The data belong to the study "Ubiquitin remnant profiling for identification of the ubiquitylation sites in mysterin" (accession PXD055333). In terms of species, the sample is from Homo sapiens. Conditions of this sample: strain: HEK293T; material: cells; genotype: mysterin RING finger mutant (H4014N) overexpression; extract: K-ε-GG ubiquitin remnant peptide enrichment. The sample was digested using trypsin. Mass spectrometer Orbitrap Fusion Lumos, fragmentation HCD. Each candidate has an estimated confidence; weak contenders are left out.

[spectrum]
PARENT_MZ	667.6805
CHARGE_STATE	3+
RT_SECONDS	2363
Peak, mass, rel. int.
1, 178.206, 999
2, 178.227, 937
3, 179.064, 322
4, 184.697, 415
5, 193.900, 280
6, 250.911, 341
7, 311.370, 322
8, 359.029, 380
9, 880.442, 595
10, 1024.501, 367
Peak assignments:
y13(2+) 880.442
y8 1024.501
Possible identities:
  LQVK(+114.04)EHQHEEIQNVR (60%)
Measured neutral mass: 2000.020 Da